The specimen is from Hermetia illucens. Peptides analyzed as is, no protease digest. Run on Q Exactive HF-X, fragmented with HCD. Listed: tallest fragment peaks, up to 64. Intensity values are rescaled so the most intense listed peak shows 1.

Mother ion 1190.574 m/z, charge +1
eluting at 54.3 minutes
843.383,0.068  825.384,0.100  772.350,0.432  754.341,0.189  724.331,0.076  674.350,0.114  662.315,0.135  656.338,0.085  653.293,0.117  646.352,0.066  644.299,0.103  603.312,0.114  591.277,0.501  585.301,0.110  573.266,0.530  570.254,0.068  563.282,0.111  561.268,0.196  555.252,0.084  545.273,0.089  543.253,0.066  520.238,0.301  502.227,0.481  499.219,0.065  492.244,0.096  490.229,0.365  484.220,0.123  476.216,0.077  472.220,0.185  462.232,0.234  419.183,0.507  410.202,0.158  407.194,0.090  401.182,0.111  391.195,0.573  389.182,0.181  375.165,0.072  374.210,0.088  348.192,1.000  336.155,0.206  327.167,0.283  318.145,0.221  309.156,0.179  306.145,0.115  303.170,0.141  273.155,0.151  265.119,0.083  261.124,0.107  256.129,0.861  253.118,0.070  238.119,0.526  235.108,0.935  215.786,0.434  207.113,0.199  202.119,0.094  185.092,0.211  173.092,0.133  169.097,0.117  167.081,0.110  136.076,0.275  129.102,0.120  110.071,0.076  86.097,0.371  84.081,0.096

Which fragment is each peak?
253.118 -> y2 +AY; 772.350 -> y7; 843.383 -> y8 +A; 235.108 -> b2 +AY; 348.192 -> b3 +I; 603.312 -> b6 +APS; 674.350 -> b7 +A; 336.155 -> y3-H2O; 499.219 -> y4-H2O; 570.254 -> y5-H2O; 754.341 -> y7-H2O; 825.384 -> y8-H2O; 585.301 -> b6-H2O; 656.338 -> b7-H2O; 207.113 -> a2; 646.352 -> a7; 238.119 -> internal APS-H2O; 256.129 -> internal APS; 327.167 -> internal APSA; 407.194 -> internal AYTA; 520.238 -> internal PSAYT; 591.277 -> internal PSAYTA; 86.097 -> imm(L/I); 136.076 -> imm(Y)

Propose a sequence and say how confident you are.
AYIAPSAYTAY
Confidence in the match: 0.99

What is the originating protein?
Uncharacterized protein (HERILL_LOCUS4693, A0A7R8UJ40), residues 17 to 27.